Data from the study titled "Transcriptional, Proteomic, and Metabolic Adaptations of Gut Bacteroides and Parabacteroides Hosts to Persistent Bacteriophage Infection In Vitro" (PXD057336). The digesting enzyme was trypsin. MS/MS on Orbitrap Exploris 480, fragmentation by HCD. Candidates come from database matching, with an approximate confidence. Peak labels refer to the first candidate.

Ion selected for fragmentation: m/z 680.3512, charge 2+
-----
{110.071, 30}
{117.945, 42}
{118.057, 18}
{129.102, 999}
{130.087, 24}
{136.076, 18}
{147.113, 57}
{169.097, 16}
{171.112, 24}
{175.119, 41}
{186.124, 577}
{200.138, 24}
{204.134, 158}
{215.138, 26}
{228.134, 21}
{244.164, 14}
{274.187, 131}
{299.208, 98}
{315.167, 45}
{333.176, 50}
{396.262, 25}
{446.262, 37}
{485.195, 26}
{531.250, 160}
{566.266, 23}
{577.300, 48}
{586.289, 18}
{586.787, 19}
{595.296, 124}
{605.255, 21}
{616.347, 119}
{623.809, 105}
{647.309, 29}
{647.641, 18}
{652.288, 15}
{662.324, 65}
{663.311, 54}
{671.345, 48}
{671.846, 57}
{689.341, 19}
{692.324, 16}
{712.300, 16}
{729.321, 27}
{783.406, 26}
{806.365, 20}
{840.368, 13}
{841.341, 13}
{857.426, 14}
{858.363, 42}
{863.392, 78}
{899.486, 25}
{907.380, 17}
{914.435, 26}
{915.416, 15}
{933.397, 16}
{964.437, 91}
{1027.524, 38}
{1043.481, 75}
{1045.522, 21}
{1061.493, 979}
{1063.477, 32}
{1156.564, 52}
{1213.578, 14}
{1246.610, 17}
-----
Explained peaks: 147.113 [y1] | 204.134 [y2] | 333.176 [y3] | 446.262 [y4] | 577.300 [y5] | 692.324 [y6] | 806.365 [y7] | 863.392 [y8] | 964.437 [y9] | 1061.493 [y10] | 531.250 [y10++] | 595.296 [y11++] | 1246.610 [y12] | 623.809 [y12++] | 171.112 [b2] | 299.208 [b3] | 396.262 [b4] | 783.406 [b8] | 914.435 [b9] | 1027.524 [b10] | 1156.564 [b11] | 1213.578 [b12] | 129.102 [y1-H2O] | 130.087 [y1-NH3] | 186.124 [y2-H2O] | 315.167 [y3-H2O] | 1043.481 [y10-H2O] | 586.289 [y11-H2O++] | 586.787 [y11-NH3++] | 671.345 [precursor-H2O++] | 485.195 [int. PTGND] | 671.846 [precursor-H2O++ iso1]
Sequence: IGKPTGNDMLEGK
Estimated confidence: confident, 99%
Alternatives: none found
Mods: none | Formula: C57H98N16O20S | Theoretical neutral mass: 1358.6864 Da | Explained intensity: 81% | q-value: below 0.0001 | Precursor neutral mass: 1358.688 Da | Residues the ladder does not order: none